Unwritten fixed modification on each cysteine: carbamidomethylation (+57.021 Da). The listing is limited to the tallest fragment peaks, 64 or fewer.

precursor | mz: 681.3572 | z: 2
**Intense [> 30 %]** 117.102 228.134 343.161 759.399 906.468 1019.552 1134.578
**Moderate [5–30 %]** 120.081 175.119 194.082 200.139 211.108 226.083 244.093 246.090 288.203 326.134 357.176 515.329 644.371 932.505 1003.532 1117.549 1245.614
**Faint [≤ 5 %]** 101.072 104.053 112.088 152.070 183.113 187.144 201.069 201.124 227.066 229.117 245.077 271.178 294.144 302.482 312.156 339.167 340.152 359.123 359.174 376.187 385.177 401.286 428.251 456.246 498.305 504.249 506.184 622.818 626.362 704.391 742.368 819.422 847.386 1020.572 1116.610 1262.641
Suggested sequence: VQDLFDENILR (prob. 50%); or VQDIFDENILR (prob. 50%)
Observed mass: 1360.700 Da
Ion assignments (top candidate): 1134.578 -> y9 | 906.468 -> y7 | 343.161 -> b3 | 228.134 -> b2 | 759.399 -> y6 | 1019.552 -> y8 | 644.371 -> y5 | 211.108 -> b2-NH3 | 244.093 -> int QD | 175.119 -> y1 | 120.081 -> imm F | 1245.614 -> y10-NH3 | 515.329 -> y4 | 357.176 -> int QDL | 288.203 -> y2 | 326.134 -> b3-NH3 | 200.139 -> a2 | 1117.549 -> y9-NH3 | 229.117 -> int DL | 227.066 -> int DE-H2O | 456.246 -> b4 | 401.286 -> y3 | 428.251 -> a4 | 201.124 -> int DL-CO | 101.072 -> imm Q | 1262.641 -> y10 | 376.187 -> int DLF | 626.362 -> y5-H2O | 271.178 -> y2-NH3 | 847.386 -> b7 | 742.368 -> y6-NH3 | 245.077 -> int DE | 622.818 -> y10-H2O++ | 112.088 -> imm R-NH3 | 506.184 -> int FDEN | 498.305 -> y4-NH3 | 504.249 -> int QDLF

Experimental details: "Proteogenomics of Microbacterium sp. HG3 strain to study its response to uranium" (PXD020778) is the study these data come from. Biological source: Microbacterium sp. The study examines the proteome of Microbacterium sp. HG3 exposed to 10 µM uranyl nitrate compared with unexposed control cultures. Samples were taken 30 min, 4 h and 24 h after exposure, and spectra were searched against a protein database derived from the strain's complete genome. Sample conditions: strain: HG3. The digest was prepared with trypsin. Instrument used: Q Exactive HF.